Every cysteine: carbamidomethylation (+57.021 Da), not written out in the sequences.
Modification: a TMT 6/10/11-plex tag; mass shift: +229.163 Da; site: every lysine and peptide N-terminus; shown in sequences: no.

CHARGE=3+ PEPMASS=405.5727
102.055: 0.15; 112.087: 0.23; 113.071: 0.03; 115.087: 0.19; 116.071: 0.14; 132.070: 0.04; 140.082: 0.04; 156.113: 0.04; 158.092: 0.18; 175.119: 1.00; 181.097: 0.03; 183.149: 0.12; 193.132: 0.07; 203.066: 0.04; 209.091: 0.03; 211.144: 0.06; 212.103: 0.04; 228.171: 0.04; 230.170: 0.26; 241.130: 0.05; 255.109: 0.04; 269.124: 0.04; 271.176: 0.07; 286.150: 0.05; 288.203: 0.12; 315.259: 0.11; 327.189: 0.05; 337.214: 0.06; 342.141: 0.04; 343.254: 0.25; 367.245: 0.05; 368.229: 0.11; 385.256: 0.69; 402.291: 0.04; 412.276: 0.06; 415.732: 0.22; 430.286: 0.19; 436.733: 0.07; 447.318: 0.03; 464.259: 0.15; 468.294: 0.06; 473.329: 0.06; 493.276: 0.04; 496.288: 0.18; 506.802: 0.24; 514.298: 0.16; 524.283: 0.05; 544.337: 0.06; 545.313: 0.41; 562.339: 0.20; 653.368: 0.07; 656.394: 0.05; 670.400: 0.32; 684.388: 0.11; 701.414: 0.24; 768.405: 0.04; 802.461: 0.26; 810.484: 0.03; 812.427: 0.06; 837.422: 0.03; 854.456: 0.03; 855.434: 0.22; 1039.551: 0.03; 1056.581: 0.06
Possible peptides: {"LSDREPLR": "99%"}
Modifications: only the fixed ones; Calculated mass: 1213.6982 Da; Precursor mass error: -1.6 ppm; Matched intensity: 74%; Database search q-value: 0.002; From protein: Tyrosine-protein kinase JAK1 (JAK1, P23458); Position in protein: 42-49
Matched peaks: 102.055 = imm(E); 112.087 = imm(R-NH3); 158.092 = y1-NH3; 175.119 = y1; 183.149 = int PL-CO; 193.132 = y3²⁺; 203.066 = int SD; 211.144 = int PL; 230.170 = tag ion; 271.176 = y2-NH3; 286.150 = int RE; 288.203 = y2; 315.259 = a1; 327.189 = y5-NH3²⁺; 343.254 = b1; 367.245 = y3-H2O; 368.229 = y3-NH3; 385.256 = y3; 402.291 = a2; 412.276 = b2-H2O; 415.732 = b5²⁺; 430.286 = b2; 436.733 = y7²⁺; 464.259 = b6²⁺; 496.288 = y4-H2O; 514.298 = y4; 545.313 = b3; 653.368 = y5-NH3; 670.400 = y5; 684.388 = b4-NH3; 701.414 = b4; 768.405 = y6-NH3; 855.434 = y7-NH3

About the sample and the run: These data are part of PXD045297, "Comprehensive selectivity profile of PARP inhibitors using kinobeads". Organism(s): Homo sapiens. The sample: material: lysate mix of HEK293, K-562, HepG2 cells and placenta; method: kinobeads pull-down, TMT labelled. Digest: trypsin.